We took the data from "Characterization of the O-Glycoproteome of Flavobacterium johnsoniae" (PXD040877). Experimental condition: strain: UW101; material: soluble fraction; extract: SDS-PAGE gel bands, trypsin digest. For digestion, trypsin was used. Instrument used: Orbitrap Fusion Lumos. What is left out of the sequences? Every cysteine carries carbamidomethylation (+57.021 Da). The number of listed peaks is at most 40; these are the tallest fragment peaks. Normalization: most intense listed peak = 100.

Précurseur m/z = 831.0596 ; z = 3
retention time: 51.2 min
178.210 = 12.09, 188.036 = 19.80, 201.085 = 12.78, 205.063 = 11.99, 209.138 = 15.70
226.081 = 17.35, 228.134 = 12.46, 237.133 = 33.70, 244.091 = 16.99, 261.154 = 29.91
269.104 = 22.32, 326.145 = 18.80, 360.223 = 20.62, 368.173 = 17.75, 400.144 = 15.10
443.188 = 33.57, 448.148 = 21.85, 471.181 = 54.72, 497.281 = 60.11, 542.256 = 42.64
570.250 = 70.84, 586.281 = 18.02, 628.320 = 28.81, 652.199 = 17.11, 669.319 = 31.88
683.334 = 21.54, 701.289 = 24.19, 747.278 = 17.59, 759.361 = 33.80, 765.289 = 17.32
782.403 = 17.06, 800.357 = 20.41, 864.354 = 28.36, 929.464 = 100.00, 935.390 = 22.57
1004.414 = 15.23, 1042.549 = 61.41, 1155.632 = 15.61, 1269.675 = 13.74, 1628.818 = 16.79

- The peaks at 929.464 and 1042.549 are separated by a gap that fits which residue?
  The gap is 113.085, which matches leucine or isoleucine (L/I), residue mass 113.084.

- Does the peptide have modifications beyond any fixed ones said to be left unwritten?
  Yes. Modification entry: oxidation on M2 and oxidation on M6.

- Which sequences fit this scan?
  GM[Oxidation]GGAM[Oxidation]DLVASAENIIVAMMHVNK, firm, 99%

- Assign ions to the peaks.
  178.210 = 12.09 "?", 188.036 = 19.80 "?", 201.085 = 12.78 "int(AE)", 205.063 = 11.99 "b2", 209.138 = 15.70 "int(HV-28)"
226.081 = 17.35 "int(EN-18)", 228.134 = 12.46 "int(NI)", 237.133 = 33.70 "int(HV)", 244.091 = 16.99 "int(EN)", 261.154 = 29.91 "y2"
269.104 = 22.32 "int(MH)", 326.145 = 18.80 "b5-64", 360.223 = 20.62 "y3", 368.173 = 17.75 "int(MHV)", 400.144 = 15.10 "int(MMH)"
443.188 = 33.57 "?", 448.148 = 21.85 "?", 471.181 = 54.72 "int(AMMH)", 497.281 = 60.11 "y4", 542.256 = 42.64 "?"
570.250 = 70.84 "?", 586.281 = 18.02 "?", 628.320 = 28.81 "y5", 652.199 = 17.11 "b7", 669.319 = 31.88 "?"
683.334 = 21.54 "?", 701.289 = 24.19 "b8-64", 747.278 = 17.59 "b8-18", 759.361 = 33.80 "y6", 765.289 = 17.32 "b8"
782.403 = 17.06 "?", 800.357 = 20.41 "b9-64", 864.354 = 28.36 "b9", 929.464 = 100.00 "y8", 935.390 = 22.57 "b10"
1004.414 = 15.23 "b11-18", 1042.549 = 61.41 "y9", 1155.632 = 15.61 "y10", 1269.675 = 13.74 "y11", 1628.818 = 16.79 "?"

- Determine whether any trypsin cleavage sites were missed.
  No missed cleavages.

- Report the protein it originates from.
  Butyryl-CoA:acetate CoA transferase (Fjoh_0887, A5FLJ6), residues 124 to 147.